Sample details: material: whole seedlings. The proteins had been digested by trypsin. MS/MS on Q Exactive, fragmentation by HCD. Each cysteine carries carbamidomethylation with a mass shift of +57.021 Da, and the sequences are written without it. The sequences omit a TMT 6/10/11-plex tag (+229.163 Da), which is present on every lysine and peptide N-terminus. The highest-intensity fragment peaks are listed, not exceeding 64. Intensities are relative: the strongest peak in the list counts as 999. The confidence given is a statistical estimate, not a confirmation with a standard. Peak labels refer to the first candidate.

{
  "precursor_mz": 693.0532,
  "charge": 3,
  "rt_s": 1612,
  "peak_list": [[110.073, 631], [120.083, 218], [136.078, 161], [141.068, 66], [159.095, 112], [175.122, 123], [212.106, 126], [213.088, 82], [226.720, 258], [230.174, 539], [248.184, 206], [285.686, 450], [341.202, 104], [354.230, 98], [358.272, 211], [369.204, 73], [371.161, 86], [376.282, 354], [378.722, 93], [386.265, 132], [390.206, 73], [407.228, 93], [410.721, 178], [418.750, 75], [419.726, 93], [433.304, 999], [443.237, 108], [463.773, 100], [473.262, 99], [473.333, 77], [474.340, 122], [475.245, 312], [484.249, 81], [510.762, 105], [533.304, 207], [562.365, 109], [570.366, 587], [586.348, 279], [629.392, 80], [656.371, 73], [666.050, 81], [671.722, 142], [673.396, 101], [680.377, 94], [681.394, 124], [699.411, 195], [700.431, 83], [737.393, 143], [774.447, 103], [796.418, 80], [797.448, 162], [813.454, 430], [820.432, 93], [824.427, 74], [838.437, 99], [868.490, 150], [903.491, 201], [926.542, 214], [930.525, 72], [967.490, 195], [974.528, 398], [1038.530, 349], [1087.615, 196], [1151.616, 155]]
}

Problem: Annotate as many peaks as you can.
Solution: 433.30 = y2; 110.07 = H immonium; 570.37 = y3; 230.17 = cleaved tag; 285.69 = y3^2; 813.45 = y5; 974.53 = b8-64; 376.28 = y1; 1038.53 = b8; 120.08 = F immonium; 926.54 = y6; 358.27 = a2; 533.30 = b3; 903.49 = b7-64; 1087.62 = b9-64; 699.41 = y4; 967.49 = b7; 1151.62 = b9; 737.39 = b5; 671.72 = parent-64^3; 386.27 = b2; 681.39 = y4-18; 341.20 = y4-18^2; 774.45 = b6-64; 673.40 = b5-64; 463.77 = y6^2; 680.38 = b4; 407.23 = y5^2; 820.43 = b6-18

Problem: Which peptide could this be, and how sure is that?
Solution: GVM[+15.9949]FGTEALLNEHGK (very high)

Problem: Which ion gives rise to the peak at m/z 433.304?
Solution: m/z: 433.304 | Ion: y2 | Description: the last 2 residues (GK), charge 1+

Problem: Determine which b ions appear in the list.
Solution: b2, b3, b4, b5, b7, b8 and b9.